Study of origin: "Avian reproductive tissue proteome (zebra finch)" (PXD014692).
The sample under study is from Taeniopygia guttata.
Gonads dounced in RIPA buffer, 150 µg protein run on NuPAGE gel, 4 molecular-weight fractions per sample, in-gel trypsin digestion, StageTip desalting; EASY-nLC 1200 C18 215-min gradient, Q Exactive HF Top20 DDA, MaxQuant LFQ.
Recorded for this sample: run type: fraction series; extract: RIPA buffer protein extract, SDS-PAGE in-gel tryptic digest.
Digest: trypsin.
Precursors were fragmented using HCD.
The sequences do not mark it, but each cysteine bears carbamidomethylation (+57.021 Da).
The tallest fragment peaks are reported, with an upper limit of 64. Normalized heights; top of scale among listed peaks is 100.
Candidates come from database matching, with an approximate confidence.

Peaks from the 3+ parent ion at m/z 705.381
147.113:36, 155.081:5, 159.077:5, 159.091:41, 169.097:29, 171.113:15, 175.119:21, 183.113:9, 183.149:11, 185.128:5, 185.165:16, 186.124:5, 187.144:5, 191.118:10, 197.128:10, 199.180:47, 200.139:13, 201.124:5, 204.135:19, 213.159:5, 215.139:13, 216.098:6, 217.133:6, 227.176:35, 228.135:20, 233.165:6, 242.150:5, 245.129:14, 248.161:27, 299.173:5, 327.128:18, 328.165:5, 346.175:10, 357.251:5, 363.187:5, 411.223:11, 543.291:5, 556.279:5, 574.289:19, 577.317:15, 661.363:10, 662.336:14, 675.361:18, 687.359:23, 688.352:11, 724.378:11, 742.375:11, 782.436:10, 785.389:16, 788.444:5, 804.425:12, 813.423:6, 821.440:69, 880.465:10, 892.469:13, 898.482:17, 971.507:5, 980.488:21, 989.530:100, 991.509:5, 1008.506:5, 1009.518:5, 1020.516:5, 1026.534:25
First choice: AFGPGLQGGLAGVPAPFTIDTK
Estimated probability: 0.99
Alternative assignments: none
Modified residues: none
Monoisotopic mass: 2113.1208 Da
Matched intensity: 57%
Backbone bonds with an ion: 12 of 21
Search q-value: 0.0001
Organism: Taeniopygia guttata
Precursor neutral mass: 2113.121 Da
Stretches of unproven order: A1-L6, Q7-G9, A11-G12, T18-I19
Peak annotations:
147.113  y1+
248.161  y2+
363.187  y3+
577.317  y5+
724.378  y6+
821.440  y7+
411.223  y7++
892.469  y8+
989.530  y9+
543.291  b6+
785.389  b9+
898.482  b10+
1026.534  b12+
804.425  y7-NH3+
971.507  y9-H2O+
880.465  b10-H2O+
1008.506  b12-H2O+
1009.518  b12-NH3+
191.118  a2+
155.081  internal GP
169.097  internal PA
171.113  internal GL
185.128  internal LA
187.144  internal TI-CO
197.128  internal VP
215.139  internal TI
217.133  internal PF-CO
228.135  internal GGL
242.150  internal LQ
245.129  internal PF
328.165  internal PFT-H2O
346.175  internal PFT
574.289  internal PFTID